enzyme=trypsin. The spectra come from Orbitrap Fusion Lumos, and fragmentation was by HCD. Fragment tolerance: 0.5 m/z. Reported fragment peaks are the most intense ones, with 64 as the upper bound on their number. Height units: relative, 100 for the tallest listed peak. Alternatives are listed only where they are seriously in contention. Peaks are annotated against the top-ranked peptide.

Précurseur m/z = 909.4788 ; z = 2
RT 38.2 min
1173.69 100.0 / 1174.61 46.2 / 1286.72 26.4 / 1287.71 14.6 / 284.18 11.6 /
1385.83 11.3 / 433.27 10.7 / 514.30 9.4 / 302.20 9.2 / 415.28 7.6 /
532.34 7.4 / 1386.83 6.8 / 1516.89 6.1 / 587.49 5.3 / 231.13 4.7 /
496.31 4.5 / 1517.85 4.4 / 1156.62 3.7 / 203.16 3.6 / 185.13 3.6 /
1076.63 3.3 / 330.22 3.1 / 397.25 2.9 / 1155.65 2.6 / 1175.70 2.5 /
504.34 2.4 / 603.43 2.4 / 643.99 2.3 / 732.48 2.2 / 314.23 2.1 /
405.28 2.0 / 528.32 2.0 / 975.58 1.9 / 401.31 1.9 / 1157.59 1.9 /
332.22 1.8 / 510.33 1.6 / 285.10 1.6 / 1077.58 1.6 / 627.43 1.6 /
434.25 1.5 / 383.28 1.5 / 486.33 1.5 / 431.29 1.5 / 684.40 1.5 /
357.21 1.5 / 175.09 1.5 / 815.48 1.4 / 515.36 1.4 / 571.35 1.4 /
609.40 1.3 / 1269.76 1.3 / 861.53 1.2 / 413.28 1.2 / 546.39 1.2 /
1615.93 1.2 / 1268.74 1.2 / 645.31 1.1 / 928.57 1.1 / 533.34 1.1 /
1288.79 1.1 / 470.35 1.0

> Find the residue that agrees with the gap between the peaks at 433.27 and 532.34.
The gap comes to 99.07. The residue that fits is valine (V), residue mass 99.07.

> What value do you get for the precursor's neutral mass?
1816.943 Da = 2 × (m/z − 1.00728).

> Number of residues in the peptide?
A total of 16 residues.

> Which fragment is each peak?
  185.13 b2-H2O
  203.16 b2
  284.18 b3-H2O
  302.20 b3
  405.28 a4
  415.28 b4-H2O
  433.27 b4
  434.25 b4 13C
  504.34 a5
  514.30 b5-H2O
  515.36 b5-H2O 13C
  532.34 b5
  533.34 b5 13C
  587.49 y10++
  603.43 y5
  627.43 b6-H2O
  643.99 y11++
  732.48 y6
  861.53 y7
  1076.63 y9
  1077.58 y9 13C
  1155.65 y10-H2O
  1156.62 y10-NH3
  1157.59 y10-NH3 13C
  1173.69 y10
  1174.61 y10 13C
  1286.72 y11
  1287.71 y11 13C
  1385.83 y12
  1386.83 y12 13C
  1516.89 y13
  1517.85 y13 13C

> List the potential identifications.
TTVMVIPTNEELMIAR (confidence 0.99)

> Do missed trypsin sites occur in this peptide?
No missed sites.

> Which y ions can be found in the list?
y5, y6, y7, y9, y10, y11, y12 and y13.

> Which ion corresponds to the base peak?
What appears at m/z 1173.69 is y10, namely the last 10 residues (PTNEELMIAR), charge 1+.

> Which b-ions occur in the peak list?
b2, b3, b4 and b5.